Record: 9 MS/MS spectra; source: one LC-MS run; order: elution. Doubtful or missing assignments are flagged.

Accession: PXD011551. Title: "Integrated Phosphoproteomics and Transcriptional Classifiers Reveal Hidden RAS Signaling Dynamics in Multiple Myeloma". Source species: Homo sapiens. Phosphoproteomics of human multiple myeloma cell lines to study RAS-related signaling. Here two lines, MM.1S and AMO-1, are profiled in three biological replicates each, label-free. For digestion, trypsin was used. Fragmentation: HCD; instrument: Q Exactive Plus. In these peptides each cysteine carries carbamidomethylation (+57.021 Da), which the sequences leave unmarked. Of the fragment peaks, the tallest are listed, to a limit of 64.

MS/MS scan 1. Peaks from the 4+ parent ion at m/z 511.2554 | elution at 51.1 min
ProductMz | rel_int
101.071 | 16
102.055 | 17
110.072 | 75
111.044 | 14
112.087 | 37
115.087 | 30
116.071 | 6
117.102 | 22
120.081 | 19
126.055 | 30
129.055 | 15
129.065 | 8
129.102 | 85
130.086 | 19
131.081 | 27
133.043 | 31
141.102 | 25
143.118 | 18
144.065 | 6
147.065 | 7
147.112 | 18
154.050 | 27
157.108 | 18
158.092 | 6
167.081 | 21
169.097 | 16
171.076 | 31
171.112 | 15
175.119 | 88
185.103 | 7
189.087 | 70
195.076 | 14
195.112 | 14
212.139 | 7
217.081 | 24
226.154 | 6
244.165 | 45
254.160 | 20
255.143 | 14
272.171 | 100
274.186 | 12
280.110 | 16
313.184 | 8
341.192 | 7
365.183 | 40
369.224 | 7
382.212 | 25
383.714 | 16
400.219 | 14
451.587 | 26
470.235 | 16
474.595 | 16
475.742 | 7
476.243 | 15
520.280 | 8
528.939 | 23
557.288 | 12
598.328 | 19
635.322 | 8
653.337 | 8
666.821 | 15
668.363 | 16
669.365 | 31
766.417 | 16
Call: LAQERMEEDLRESNPPK (80%)
Peak assignments:
| m/z | ion |
|---|---|
| 147.112 | y(1) |
| 244.165 | y(2) |
| 171.112 | y(3)++ |
| 313.184 | b(3) |
| 598.328 | b(5) |
| 365.183 | b(6)++ |
| 129.102 | y(1)-H2O |
| 130.086 | y(1)-NH3 |
| 226.154 | y(2)-H2O |
| 101.071 | imm Q |
| 102.055 | imm E |
| 112.087 | imm R-NH3 |

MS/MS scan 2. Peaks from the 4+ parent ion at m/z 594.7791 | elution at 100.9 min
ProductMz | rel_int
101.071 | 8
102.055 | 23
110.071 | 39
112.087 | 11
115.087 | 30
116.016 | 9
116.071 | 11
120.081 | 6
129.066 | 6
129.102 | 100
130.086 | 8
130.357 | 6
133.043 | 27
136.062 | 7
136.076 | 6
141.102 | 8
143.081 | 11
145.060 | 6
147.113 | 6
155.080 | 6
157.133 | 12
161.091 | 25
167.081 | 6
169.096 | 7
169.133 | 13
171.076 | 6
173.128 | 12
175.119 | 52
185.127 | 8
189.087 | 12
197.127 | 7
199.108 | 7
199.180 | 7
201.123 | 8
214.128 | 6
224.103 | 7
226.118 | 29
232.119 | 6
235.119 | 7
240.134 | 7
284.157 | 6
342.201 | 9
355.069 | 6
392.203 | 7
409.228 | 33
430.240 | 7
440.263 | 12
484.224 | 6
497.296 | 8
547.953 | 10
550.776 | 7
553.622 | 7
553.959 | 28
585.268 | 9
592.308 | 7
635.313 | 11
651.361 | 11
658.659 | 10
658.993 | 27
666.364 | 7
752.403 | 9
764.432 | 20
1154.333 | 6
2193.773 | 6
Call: unassigned

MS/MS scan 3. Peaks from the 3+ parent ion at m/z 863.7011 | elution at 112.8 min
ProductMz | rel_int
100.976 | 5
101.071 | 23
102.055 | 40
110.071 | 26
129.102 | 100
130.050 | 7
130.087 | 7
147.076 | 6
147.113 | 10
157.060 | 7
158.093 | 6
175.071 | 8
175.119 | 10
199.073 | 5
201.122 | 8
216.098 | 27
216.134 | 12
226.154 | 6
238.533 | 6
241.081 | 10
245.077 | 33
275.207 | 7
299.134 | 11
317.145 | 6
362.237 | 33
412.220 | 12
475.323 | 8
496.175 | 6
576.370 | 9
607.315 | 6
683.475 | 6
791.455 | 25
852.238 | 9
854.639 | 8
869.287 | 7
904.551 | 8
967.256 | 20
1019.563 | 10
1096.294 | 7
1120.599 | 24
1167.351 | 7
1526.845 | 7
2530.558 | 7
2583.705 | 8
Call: DSHS[Phospho]SEEDEASSQTDLSQTISKK (35%); DS[Phospho]HSSEEDEASSQTDLSQTISKK (35%); DSHSS[Phospho]EEDEASSQTDLSQTISKK (30%)
Peak assignments (best match):
| m/z | ion |
|---|---|
| 147.113 | y(1) |
| 275.207 | y(2) |
| 362.237 | y(3) |
| 475.323 | y(4) |
| 576.370 | y(5) |
| 791.455 | y(7) |
| 904.551 | y(8) |
| 1019.563 | y(9) |
| 1120.599 | y(10) |
| 852.238 | b(7) |
| 967.256 | b(8) |
| 1096.294 | b(9) |
| 1167.351 | b(10) |
| 129.102 | y(1)-H2O |
| 130.087 | y(1)-NH3 |
| 496.175 | b(5)-H3PO4 |
| 869.287 | b(8)-H3PO4 |
| 175.071 | a(2) |
| 299.134 | int. SQT-H2O |
| 317.145 | int. SQT |
| 101.071 | imm Q |
| 102.055 | imm E |
| 110.071 | imm H |

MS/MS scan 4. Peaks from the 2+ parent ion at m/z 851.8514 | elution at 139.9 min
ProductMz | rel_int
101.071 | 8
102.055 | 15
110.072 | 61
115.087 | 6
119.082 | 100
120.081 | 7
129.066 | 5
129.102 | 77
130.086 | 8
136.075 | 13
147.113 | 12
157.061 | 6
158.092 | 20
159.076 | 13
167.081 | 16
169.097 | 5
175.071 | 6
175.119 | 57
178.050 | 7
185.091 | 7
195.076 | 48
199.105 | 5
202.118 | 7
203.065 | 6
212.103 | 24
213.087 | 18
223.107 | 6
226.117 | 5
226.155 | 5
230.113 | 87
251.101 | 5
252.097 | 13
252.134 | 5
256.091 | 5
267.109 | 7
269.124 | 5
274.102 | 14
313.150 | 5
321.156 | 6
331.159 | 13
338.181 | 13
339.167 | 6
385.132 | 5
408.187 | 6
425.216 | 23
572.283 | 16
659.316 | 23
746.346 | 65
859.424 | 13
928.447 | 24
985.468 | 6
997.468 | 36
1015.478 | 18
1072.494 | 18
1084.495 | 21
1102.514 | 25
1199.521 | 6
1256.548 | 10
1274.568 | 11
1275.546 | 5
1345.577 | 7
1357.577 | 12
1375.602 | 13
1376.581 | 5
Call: TQTGDSSS[Phospho]ISSFSYR (90%); TQTGDSS[Phospho]SISSFSYR (5%)
Modified residues: phosphorylation on S8
Peak assignments (best match):
| m/z | ion |
|---|---|
| 175.119 | y(1) |
| 338.181 | y(2) |
| 425.216 | y(3) |
| 572.283 | y(4) |
| 659.316 | y(5) |
| 746.346 | y(6) |
| 859.424 | y(7) |
| 230.113 | b(2) |
| 331.159 | b(3) |
| 158.092 | y(1)-NH3 |
| 321.156 | y(2)-NH3 |
| 408.187 | y(3)-NH3 |
| 928.447 | y(8)-H3PO4 |
| 1015.478 | y(9)-H3PO4 |
| 1102.514 | y(10)-H3PO4 |
| 1274.568 | y(12)-H3PO4 |
| 1375.602 | y(13)-H3PO4 |
| 212.103 | b(2)-H2O |
| 213.087 | b(2)-NH3 |
| 313.150 | b(3)-H2O |
| 202.118 | a(2) |
| 157.061 | int. SS-H2O |
| 159.076 | int. TG |
| 175.071 | int. SS |
| 203.065 | int. DS |
| 223.107 | int. SY-CO |
| 251.101 | int. SY |
| 256.091 | int. TGD-H2O |
| 274.102 | int. TGD |
| 101.071 | imm Q |
| 120.081 | imm F |
| 136.075 | imm Y |

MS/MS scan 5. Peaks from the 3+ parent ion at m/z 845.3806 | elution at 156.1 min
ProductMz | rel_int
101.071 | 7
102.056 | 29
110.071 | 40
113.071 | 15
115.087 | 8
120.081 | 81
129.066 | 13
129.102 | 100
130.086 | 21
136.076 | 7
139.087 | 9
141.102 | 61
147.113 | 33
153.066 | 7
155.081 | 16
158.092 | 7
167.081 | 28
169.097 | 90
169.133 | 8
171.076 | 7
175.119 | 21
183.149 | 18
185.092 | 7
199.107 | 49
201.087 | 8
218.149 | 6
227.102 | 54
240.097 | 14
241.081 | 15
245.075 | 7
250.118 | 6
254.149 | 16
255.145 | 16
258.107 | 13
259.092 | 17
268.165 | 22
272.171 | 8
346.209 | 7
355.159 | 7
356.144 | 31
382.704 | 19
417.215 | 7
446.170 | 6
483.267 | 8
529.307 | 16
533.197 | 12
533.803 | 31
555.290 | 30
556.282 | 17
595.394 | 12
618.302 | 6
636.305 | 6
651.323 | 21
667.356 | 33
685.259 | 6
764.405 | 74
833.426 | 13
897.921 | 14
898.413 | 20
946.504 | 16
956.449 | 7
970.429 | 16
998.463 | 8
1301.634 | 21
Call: APVPSTCSSTFPEELS[Phospho]PPSHQAK (99%)
Modified residues: phosphorylation on S16
Peak assignments:
| m/z | ion |
|---|---|
| 147.113 | y(1) |
| 218.149 | y(2) |
| 346.209 | y(3) |
| 483.267 | y(4) |
| 667.356 | y(6) |
| 764.405 | y(7) |
| 382.704 | y(7)++ |
| 169.097 | b(2) |
| 268.165 | b(3) |
| 129.102 | y(1)-H2O |
| 130.086 | y(1)-NH3 |
| 833.426 | y(8)-H3PO4 |
| 417.215 | y(8)-H3PO4++ |
| 946.504 | y(9)-H3PO4 |
| 651.323 | y(12)-H3PO4++ |
| 970.429 | b(10)-H2O |
| 141.102 | a(2) |
| 167.081 | int. PS-H2O |
| 185.092 | int. PS |
| 199.107 | int. PE-CO |
| 227.102 | int. PE |
| 241.081 | int. EE-H2O |
| 259.092 | int. EE |
| 356.144 | int. PEE |
| 446.170 | int. PSTC |
| 618.302 | int. PPSHQA |
| 101.071 | imm Q |
| 102.056 | imm E |
| 110.071 | imm H |
| 120.081 | imm F |

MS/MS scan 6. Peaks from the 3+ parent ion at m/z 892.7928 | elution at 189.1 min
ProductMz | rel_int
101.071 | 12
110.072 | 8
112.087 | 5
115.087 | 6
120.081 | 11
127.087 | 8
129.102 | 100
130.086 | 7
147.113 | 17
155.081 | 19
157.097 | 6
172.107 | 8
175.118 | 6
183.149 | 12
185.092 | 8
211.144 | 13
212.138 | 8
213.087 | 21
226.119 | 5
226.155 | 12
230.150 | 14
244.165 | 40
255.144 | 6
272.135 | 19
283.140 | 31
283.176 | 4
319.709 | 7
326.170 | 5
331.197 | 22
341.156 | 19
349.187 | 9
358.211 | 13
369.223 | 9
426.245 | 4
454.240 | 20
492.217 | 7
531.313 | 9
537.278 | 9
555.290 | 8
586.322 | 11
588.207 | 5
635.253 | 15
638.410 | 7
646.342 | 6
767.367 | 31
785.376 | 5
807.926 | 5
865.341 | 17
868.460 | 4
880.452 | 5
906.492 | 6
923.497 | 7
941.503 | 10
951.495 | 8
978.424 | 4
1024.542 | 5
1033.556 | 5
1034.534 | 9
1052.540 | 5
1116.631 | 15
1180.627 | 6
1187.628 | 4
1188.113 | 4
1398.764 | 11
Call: RDS[Phospho]ITPDIATKPGQPLFLDSISPK (98%)
Modified residues: phosphorylation on S3
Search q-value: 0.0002
Peak assignments:
| m/z | ion |
|---|---|
| 147.113 | y(1) |
| 244.165 | y(2) |
| 331.197 | y(3) |
| 531.313 | y(5) |
| 646.342 | y(6) |
| 906.492 | y(8) |
| 1116.631 | y(10) |
| 1398.764 | y(13) |
| 272.135 | b(2) |
| 865.341 | b(7) |
| 978.424 | b(8) |
| 129.102 | y(1)-H2O |
| 130.086 | y(1)-NH3 |
| 226.155 | y(2)-H2O |
| 157.097 | y(3)-H2O++ |
| 341.156 | b(3)-H3PO4 |
| 454.240 | b(4)-H3PO4 |
| 555.290 | b(5)-H3PO4 |
| 635.253 | b(5)-H2O |
| 767.367 | b(7)-H3PO4 |
| 880.452 | b(8)-H3PO4 |
| 951.495 | b(9)-H3PO4 |
| 1052.540 | b(10)-H3PO4 |
| 1180.627 | b(11)-H3PO4 |
| 1024.542 | b(19)-H3PO4++ |
| 127.087 | int. PG-CO |
| 155.081 | int. PG |
| 183.149 | int. PL-CO |
| 185.092 | int. SP |
| 211.144 | int. PL |
| 212.138 | int. TK-H2O |
| 213.087 | int. PD |
| 226.119 | int. QP |
| 230.150 | int. TK |
| 283.140 | int. PGQ |
| 283.176 | int. KPG |
| 326.170 | int. PDI |
| 358.211 | int. PLF |
| 586.322 | int. PLFLD |
| 101.071 | imm Q |
| 112.087 | imm R-NH3 |
| 120.081 | imm F |

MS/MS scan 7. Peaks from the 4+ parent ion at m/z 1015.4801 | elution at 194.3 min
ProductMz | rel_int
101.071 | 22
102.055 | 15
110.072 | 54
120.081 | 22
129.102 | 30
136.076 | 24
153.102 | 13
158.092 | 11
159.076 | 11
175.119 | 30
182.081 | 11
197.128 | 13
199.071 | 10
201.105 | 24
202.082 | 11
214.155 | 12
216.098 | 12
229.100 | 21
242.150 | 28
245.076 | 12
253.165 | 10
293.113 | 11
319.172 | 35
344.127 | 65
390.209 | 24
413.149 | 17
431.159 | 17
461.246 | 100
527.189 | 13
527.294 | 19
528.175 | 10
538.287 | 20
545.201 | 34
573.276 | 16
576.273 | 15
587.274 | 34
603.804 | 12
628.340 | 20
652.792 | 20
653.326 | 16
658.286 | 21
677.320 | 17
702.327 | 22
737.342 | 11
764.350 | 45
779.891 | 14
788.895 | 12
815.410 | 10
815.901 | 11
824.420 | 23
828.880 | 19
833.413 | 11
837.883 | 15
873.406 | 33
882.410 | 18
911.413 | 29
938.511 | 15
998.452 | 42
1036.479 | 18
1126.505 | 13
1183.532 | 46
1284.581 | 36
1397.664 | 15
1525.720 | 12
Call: IRSTST[Phospho]PNVHMVSTTAPMDSNLIQLTGQSFSTDAAGSR (35%); IRSTS[Phospho]TPNVHMVSTTAPMDSNLIQLTGQSFSTDAAGSR (25%); IRS[Phospho]TSTPNVHMVSTTAPMDSNLIQLTGQSFSTDAAGSR (20%); IRST[Phospho]STPNVHMVSTTAPMDSNLIQLTGQSFSTDAAGSR (15%)
Peak assignments (best match):
| m/z | ion |
|---|---|
| 175.119 | y(1) |
| 319.172 | y(3) |
| 390.209 | y(4) |
| 461.246 | y(5) |
| 576.273 | y(6) |
| 677.320 | y(7) |
| 764.350 | y(8) |
| 911.413 | y(9) |
| 998.452 | y(10) |
| 1126.505 | y(11) |
| 1183.532 | y(12) |
| 1284.581 | y(13) |
| 1397.664 | y(14) |
| 1525.720 | y(15) |
| 1036.479 | b(9) |
| 587.274 | b(10)++ |
| 652.792 | b(11)++ |
| 702.327 | b(12)++ |
| 882.410 | b(16)++ |
| 158.092 | y(1)-NH3 |
| 253.165 | b(2)-NH3 |
| 527.294 | b(5)-H2O |
| 628.340 | b(6)-H3PO4 |
| 938.511 | b(9)-H3PO4 |
| 538.287 | b(10)-H3PO4++ |
| 603.804 | b(11)-H3PO4++ |
| 837.883 | b(15)-H2O++ |
| 833.413 | b(16)-H3PO4++ |
| 873.406 | b(16)-H2O++ |
| 159.076 | int. TG |
| 201.105 | int. PM-CO |
| 202.082 | int. SN |
| 214.155 | int. IQ-CO |
| 216.098 | int. QS |
| 229.100 | int. PM |
| 242.150 | int. IQ |
| 344.127 | int. PMD |
| 431.159 | int. PMDS |
| 545.201 | int. PMDSN |
| 658.286 | int. PMDSNL |
| 101.071 | imm Q |
| 110.072 | imm H |
| 120.081 | imm F |

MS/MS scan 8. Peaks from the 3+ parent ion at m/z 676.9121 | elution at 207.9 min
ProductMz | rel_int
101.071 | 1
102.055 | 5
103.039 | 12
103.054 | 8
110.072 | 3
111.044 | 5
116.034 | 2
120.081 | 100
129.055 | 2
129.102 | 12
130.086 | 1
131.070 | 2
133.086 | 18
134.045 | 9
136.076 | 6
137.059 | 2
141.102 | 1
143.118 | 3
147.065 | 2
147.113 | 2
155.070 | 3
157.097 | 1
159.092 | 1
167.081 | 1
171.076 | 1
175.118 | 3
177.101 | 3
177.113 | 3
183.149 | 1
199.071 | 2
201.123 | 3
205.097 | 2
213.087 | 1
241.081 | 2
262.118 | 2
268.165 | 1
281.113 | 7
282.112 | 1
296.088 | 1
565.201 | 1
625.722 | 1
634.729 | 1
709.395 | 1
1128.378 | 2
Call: not identified

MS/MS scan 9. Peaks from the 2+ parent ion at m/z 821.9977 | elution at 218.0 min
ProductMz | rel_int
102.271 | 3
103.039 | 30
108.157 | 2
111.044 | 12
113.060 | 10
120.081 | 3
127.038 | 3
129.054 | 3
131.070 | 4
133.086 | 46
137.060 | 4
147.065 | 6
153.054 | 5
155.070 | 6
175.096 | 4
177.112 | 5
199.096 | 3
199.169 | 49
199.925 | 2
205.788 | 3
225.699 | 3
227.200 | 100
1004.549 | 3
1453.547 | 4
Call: no reliable match